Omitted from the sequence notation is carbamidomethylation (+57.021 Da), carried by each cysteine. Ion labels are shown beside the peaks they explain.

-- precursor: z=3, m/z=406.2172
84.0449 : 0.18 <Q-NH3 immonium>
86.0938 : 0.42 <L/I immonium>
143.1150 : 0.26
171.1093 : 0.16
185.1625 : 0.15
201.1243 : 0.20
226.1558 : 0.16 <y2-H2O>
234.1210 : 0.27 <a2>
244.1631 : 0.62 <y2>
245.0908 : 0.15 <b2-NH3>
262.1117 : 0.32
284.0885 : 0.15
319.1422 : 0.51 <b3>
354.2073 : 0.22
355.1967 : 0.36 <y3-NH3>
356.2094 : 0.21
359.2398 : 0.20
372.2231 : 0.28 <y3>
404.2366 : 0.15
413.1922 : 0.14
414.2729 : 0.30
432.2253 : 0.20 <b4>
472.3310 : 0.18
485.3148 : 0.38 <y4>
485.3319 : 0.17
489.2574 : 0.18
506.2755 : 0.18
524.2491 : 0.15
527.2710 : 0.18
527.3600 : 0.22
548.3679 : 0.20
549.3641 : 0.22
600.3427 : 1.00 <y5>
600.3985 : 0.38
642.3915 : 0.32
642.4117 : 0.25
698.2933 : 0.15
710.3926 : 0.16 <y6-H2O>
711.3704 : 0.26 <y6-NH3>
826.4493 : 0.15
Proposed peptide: NFGIGQDIQPK (prob. 0.99)
Formula: C54H85N15O17
Theoretical neutral mass: 1215.6248 Da
Precursor mass error: +4.1 ppm
Explained intensity: 48%
Cleavages seen: 6 of 10
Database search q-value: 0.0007
Taxon: Homo sapiens
Residues whose order the peaks leave open: N1-G3, G5-Q6, P10-K11

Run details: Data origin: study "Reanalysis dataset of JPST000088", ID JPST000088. Organism of origin: Homo sapiens. Digestion protease: trypsin. The experiment used TripleTOF 5600 as its mass spectrometer.